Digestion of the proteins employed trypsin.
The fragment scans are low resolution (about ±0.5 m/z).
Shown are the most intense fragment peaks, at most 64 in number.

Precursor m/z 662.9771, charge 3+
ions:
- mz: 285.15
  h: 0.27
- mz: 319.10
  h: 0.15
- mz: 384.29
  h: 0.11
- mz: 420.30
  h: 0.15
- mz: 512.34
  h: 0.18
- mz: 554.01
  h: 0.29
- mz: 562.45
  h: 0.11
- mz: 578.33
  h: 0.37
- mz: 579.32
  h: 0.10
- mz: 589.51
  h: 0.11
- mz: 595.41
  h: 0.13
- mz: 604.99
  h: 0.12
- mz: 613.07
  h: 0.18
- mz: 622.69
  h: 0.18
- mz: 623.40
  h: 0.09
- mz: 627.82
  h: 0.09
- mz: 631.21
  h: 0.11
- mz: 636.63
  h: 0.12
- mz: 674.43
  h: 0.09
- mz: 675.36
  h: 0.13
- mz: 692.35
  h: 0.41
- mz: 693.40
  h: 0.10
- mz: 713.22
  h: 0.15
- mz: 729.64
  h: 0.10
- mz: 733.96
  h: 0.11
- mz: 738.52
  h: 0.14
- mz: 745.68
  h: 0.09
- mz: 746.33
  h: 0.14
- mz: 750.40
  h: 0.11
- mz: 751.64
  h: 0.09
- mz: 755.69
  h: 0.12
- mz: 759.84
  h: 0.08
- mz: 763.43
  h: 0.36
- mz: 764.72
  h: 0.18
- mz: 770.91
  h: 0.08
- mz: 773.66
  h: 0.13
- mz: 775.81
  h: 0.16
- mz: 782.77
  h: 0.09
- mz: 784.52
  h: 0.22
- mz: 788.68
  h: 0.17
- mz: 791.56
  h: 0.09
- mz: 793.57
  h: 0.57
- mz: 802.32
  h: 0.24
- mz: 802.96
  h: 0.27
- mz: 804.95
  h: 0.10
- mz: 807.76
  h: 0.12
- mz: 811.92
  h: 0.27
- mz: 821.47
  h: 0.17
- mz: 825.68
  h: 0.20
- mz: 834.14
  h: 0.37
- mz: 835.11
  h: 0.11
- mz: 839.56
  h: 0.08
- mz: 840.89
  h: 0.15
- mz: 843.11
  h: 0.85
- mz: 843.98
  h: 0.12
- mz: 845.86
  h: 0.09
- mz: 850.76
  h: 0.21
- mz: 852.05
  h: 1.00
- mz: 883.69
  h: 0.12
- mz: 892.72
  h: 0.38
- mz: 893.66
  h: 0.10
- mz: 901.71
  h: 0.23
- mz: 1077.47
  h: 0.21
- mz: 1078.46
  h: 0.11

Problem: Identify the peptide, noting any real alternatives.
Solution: NAVVGAFTDSDFANGTTGSR
Confidence: 99%

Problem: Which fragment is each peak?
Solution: y17++ at 852.05; y17-H2O++ at 843.11; y16-H2O++ at 793.57; y7 at 692.35; y6 at 578.33; y8 at 763.43; b3 at 285.15; y16++ at 802.32; y18++ at 901.71; b16++ at 784.52; b11 at 1077.47; b6 at 512.34; b12++ at 613.07; y3 at 319.10; y4 at 420.30; y8-NH3 at 746.33; y14++ at 738.52; y7-NH3 at 675.36; b11 13C at 1078.46; b15++ at 733.96; b4 at 384.29; y7 13C at 693.40; y6 13C at 579.32

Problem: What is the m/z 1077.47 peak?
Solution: m/z 1077.47, ion b11, the first 11 residues (NAVVGAFTDSD), charge 1+.

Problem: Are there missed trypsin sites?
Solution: Zero missed sites.

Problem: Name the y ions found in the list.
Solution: y3, y4, y6, y7, y8, y14, y16, y17 and y18.